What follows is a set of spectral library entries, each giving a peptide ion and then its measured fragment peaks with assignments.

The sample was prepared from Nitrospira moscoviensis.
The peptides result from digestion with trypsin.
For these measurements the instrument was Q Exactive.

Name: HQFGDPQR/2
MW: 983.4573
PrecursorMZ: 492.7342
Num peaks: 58
70.065 16 immonium P
72.081 88
72.376 9
72.381 7
81.354 3
84.045 5 immonium Q-NH3
84.081 11
86.097 6
92.909 3
96.939 4
101.071 5 immonium Q
102.055 9
110.071 100 immonium H
110.079 6
112.087 4 immonium R-NH3
113.071 5
117.586 3
129.102 11
130.085 6
138.066 5
147.112 11
153.580 3
155.092 28
158.091 3 y1-NH3
175.118 32 y1
183.113 8
201.122 31
209.103 8
221.102 4
226.118 6 int PQ
229.118 12
231.112 3
248.113 5 b2-H2O
249.097 17 b2-NH3
266.123 24 b2
276.270 3
322.187 4
344.141 4
383.200 10 y3-NH3
395.181 4 b3-H2O
400.228 81 y3
433.719 5
437.212 5
456.255 10
508.252 4
569.332 4
572.277 6 y5
585.237 8 b5
597.834 3
609.294 5
636.338 3
719.343 16 y6
737.383 4
755.392 11
756.405 6
778.889 3
847.392 4
884.443 6
P(correct): 99%

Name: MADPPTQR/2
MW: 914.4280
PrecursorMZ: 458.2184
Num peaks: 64
70.065 64 immonium P
72.081 33
72.145 5
74.060 5 immonium T
84.044 10 immonium Q-NH3
84.081 39
86.096 34
101.071 10 immonium Q
101.107 3
102.055 7
104.053 88 immonium M
112.086 7 immonium R-NH3
115.086 4
129.101 24
130.068 17
130.085 6
131.117 3
147.112 16
155.080 4
158.063 5
158.091 5 y1-NH3
168.075 8
169.132 16
175.089 48 a2
175.118 25 y1
183.075 3
185.091 13 int DP-CO
185.127 3
197.127 12
203.083 19 b2
204.133 4
209.102 6
212.089 4
213.085 5 int DP
213.122 3
215.138 3
225.041 3
232.139 4
239.092 3
244.162 4
246.179 6
251.140 11 y4^2
275.169 4
299.667 50 y5^2
318.109 13 b3
339.662 5
390.206 3
399.706 3
404.220 6 y3
408.711 4
415.189 6
430.264 3
437.226 3
442.225 3
450.215 8
501.275 38 y4
519.245 3
538.292 3
561.258 3
581.304 5 y5-NH3
598.326 100 y5
620.296 13
678.312 4
719.359 6
P(correct): 95%

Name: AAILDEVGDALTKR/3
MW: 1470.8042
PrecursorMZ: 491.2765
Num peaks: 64
102.056 9 immonium E
110.072 7
112.088 4 immonium R-NH3
115.087 44 a2
120.081 35
123.118 6
129.103 24
130.087 5
136.076 11
143.082 33 b2
143.118 4
157.134 31 int AI-CO
166.087 5
169.134 4
175.119 39 y1
181.062 7
183.113 14
185.129 9 int AI
185.166 7
199.072 4
199.181 36 int IL-CO
201.124 28 int LD-CO
211.109 4
211.145 13
213.160 5
217.082 24 int DE-CO
227.176 14 int IL
229.119 45 int LD
230.150 5 int TK
237.110 11
244.093 5 int GDA
245.077 60 int DE
256.166 22 b3
272.125 4 int VGD
277.143 6
291.121 4
294.697 8 y5^2
303.214 5 y2
342.204 6 int ILD
344.146 8 int DEV
358.162 30 int LDE
380.721 9 y7^2
383.155 4
404.264 17 y3
430.256 12 y8^2
454.196 4
457.233 4 int LDEV
485.770 9 y9-H2O^2
487.229 8
494.774 8 y9^2
517.345 15 y4
552.291 15 y10^2
588.384 40 y5
608.833 10 y11^2
616.338 7
644.316 4
703.413 15 y6
743.415 4 y7-NH3
760.433 100 y7
859.501 29 y8
970.521 4
988.543 13 y9
989.530 5
1103.569 17 y10
P(correct): 99%

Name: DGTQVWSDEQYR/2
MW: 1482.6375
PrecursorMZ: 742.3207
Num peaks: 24
130.065 16
167.054 31
175.118 43 y1
225.042 14
228.097 16
239.093 14
256.091 42 b3-H2O
259.344 15
273.117 15
274.102 21 b3
299.060 78
359.026 39
384.150 31 b4-H2O
402.158 17 b4
470.368 15
595.278 25 y4
628.379 16
753.587 15
797.331 35 y6
982.389 20
983.418 100 y7
984.407 36
1082.474 36 y8
1390.010 18
P(correct): 99%

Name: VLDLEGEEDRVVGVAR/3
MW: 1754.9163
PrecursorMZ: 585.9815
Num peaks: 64
129.103 76
130.066 11
130.087 19
136.076 37
140.071 19
141.102 9
143.118 9 int VA-CO
147.113 27
155.082 10
157.133 8
158.092 8 y1-NH3
159.092 17
169.097 8
171.113 7 int VA
173.092 7
173.129 26
175.119 61 y1
183.113 11
183.150 13
185.165 100 a2
186.124 26
187.108 14
187.144 8
197.129 7
199.181 26
201.124 46
203.103 11
204.135 9
211.145 7
213.160 32 b2
215.139 12 int LE-CO
226.119 10
227.176 14
229.116 17
231.097 7
239.114 8
242.150 7
243.132 12 int LE
260.198 7
323.658 8
328.187 22 b3
357.252 12
372.227 15
378.746 27 y7^2
402.249 12 y4
436.265 10 y8^2
471.294 23
501.312 9 y5
518.279 8
548.322 7
593.814 47 y11^2
600.389 10 y6
617.318 8
646.304 18
649.335 9 y12-H2O^2
658.336 29 y12^2
714.877 39 y13^2
758.459 22
763.884 9 y14-NH3^2
772.391 96 y14^2
828.934 17 y15^2
843.412 21
870.438 11
983.528 7 y9-NH3
P(correct): 99%